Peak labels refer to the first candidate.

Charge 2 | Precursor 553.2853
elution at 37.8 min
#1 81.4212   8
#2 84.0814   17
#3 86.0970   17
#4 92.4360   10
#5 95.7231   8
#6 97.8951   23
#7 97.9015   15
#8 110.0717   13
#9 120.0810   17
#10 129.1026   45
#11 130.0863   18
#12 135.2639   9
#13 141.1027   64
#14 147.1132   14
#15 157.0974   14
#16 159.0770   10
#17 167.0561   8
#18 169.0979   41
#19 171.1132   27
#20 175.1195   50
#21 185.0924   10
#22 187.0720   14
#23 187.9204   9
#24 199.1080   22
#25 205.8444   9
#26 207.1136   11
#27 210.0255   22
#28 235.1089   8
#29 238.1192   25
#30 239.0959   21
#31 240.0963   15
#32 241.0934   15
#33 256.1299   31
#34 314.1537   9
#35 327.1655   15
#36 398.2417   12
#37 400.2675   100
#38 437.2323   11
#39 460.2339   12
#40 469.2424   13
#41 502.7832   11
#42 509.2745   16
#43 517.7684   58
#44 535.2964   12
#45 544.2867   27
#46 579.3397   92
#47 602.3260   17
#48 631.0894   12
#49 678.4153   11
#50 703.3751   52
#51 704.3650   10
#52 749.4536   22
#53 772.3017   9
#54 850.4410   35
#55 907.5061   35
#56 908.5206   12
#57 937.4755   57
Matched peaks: 175.1195 -> y1 +R; 400.2675 -> y3 +PK; 602.3260 -> y5 +SD; 703.3751 -> y6 +T; 850.4410 -> y7 +F; 937.4755 -> y8 +S; 469.2424 -> y8(2+); 517.7684 -> y9(2+) +P; 169.0979 -> b2 +AP; 256.1299 -> b3 +S; 460.2339 -> y8-H2O(2+); 238.1192 -> b3-H2O; 141.1027 -> a2; 544.2867 -> parent-H2O(2+); 157.0974 -> int PS-CO; 185.0924 -> int PS; 207.1136 -> int SF-CO; 235.1089 -> int SF; 84.0814 -> imm(K-NH3); 120.0810 -> imm(F)
Candidates, best first: {"APSFTSDPKR": 0.99}
Modified residues: none
Chemical formula: C48H76N14O16
Calculated monoisotopic mass: 1104.5564 Da
Mass error: -0.3 ppm
Explained intensity: 51%
Bond coverage: 7 of 9
Order taken from the database: S6-D7, P8-K9

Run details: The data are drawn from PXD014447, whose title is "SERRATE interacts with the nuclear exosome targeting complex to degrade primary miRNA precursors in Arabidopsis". Species: Arabidopsis thaliana. Digestion enzyme: trypsin. Data were collected on Q Exactive.